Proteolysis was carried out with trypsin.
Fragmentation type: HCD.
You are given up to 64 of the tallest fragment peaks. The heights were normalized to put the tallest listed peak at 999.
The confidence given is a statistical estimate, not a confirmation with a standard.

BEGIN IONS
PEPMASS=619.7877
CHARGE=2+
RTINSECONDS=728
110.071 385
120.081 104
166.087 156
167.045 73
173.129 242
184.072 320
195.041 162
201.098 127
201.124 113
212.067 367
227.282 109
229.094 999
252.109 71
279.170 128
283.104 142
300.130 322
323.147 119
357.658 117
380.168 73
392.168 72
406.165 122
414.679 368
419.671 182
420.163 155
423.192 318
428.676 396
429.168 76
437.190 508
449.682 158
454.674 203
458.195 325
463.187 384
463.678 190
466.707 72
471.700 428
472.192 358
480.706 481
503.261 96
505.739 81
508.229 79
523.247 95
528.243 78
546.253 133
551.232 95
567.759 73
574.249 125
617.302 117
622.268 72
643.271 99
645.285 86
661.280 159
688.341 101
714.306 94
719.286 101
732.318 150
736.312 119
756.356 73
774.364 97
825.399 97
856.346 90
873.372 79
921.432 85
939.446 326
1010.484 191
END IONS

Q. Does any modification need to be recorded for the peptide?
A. The answer is no.

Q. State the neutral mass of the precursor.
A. Evaluating 2 × (m/z − 1.00728) gives 1237.561 Da.

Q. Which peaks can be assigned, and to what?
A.
ion	m/z
y1	166.087
y2	279.170
y4	503.261
y5	617.302
y6	688.341
y7	825.399
y9	939.446
y10	1010.484
y10++	505.739
b2	229.094
b3	300.130
b6	551.232
b7	622.268
b8	736.312
b9	873.372
b9++	437.190
b10++	480.706
y9-H2O	921.432
b2-NH3	212.067
b3-NH3	283.104
b8-NH3	719.286
b9-NH3	856.346
b9-NH3++	428.676
b10-H2O++	471.700
b10-NH3++	472.192
b11-H2O++	528.243
a2	201.098
int. SL-CO	173.129
int. SL	201.124
int. NH	252.109
int. HAN	323.147
int. GHAN	380.168
Imm-H	110.071
Imm-F	120.081

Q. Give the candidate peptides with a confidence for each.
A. NNAGGHANHSLF, secure, 99%

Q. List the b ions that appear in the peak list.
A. b2, b3, b6, b7, b8, b9 and b10.

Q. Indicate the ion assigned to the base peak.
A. The m/z 229.094 peak is b2, meaning the first 2 residues (NN), charge 1+.

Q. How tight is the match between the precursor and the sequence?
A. The computed m/z is 619.7867; the error is therefore +1.6 ppm.